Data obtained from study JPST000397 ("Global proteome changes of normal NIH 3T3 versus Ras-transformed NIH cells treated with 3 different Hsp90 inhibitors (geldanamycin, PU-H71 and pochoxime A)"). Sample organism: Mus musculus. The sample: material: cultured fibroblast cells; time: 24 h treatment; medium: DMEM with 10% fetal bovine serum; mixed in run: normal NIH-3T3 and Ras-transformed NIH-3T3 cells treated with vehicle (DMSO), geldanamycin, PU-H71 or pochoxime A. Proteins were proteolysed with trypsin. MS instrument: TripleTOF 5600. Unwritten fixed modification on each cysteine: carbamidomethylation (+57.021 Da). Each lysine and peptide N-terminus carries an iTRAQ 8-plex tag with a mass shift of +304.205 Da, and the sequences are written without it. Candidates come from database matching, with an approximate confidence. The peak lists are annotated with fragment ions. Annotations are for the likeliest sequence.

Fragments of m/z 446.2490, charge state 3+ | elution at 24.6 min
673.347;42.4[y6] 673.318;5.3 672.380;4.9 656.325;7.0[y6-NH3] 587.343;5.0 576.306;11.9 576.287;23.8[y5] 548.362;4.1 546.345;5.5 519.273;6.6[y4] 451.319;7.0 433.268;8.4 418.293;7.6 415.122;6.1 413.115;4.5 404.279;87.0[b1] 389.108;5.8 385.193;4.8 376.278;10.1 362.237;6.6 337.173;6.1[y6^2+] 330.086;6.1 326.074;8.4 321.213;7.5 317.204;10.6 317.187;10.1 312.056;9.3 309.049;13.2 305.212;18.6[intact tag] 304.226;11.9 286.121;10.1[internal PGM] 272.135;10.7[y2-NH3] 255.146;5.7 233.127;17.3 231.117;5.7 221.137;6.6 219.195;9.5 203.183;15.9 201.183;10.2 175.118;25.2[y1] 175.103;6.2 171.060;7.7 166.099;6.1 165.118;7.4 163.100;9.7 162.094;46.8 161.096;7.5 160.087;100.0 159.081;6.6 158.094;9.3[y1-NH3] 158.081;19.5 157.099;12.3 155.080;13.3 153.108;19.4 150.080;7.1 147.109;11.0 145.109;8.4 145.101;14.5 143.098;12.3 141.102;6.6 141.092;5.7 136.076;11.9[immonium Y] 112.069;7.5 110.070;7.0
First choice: VPYPGMVNR
Chance of being right: 0.99
Chemical formula: C53[13C]7H97N16[15N]O15S
Backbone bonds with an ion: 5 of 8
Residues whose order the peaks leave open: P2-Y3, M6-N8